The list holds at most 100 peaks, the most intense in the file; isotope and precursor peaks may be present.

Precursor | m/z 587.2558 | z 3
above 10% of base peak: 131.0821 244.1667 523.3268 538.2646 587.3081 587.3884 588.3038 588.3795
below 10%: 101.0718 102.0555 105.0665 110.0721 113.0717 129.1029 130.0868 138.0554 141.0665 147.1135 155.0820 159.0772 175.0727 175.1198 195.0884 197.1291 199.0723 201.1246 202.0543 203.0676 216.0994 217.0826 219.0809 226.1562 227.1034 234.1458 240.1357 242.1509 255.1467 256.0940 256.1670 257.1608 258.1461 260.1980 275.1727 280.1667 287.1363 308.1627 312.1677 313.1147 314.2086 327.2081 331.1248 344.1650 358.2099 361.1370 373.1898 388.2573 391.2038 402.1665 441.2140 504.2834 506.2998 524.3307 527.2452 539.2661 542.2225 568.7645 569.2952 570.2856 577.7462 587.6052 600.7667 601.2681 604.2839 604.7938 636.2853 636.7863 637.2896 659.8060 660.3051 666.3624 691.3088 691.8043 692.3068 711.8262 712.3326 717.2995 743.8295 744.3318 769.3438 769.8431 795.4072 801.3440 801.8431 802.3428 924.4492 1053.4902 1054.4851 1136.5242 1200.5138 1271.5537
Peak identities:
  255.1467 y2 +HV
  312.1677 y3 +G
  441.2140 y4 +E
  538.2646 y5 +P
  666.3624 y6 +K
  795.4072 y7 +E
  924.4492 y8 +E
  1053.4902 y9 +E
  527.2452 y9++
  1200.5138 y10 +M[Oxidation]
  600.7667 y10++
  1271.5537 y11 +A
  636.2853 y11++
  743.8295 y13++ +SQ
  801.3440 y14++ +D
  159.0772 b2 +GT
  361.1370 b4 +DS
  1136.5242 y10-CH4SO
  568.7645 y10-CH4SO++
  604.2839 y11-CH4SO++
  691.3088 y12-H2O++
  691.8043 y12-NH3++
  769.3438 y14-CH4SO++
  141.0665 b2-H2O
  256.0940 b3-H2O
  542.2225 b6-H2O
  131.0821 a2
  287.1363 internal SQA
  313.1147 internal DSQ-H2O
  331.1248 internal DSQ
  402.1665 internal DSQA
  101.0718 imm(Q)
  102.0555 imm(E)
  110.0721 imm(H)
  539.2661 y5 13C
  601.2681 y10++ 13C
  636.7863 y11++ 13C
  637.2896 y11++ 13C2
  692.3068 y12-NH3++ 13C
  744.3318 y13++ 13C
  769.8431 y14-CH4SO++ 13C
  801.8431 y14++ 13C
  802.3428 y14++ 13C2
  1054.4851 y9 13C
Proposed peptide: GTDSQAM[Oxidation]EEEKPEGHV
P(correct): 99%
Modified residues: oxidation on M7
Elemental formula: C70H110N20O31S
Error: +5.1 ppm
Backbone bonds with an ion: 13 of 15
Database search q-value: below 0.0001
From protein: Peptidyl-prolyl cis-trans isomerase FKBP5 (FKBP5, Q13451)
Protein positions: 442-457
Protein's organism: Homo sapiens
Observed mass: 1758.746 Da

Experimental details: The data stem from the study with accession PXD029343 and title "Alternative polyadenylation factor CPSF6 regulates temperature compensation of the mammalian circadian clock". The biological material was derived from Homo sapiens. Conditions of this sample: strain: U-2 OS; material: cells. Proteolytic enzyme: trypsin. The fragmentation method was HCD, and the measurements were made on Q Exactive HF.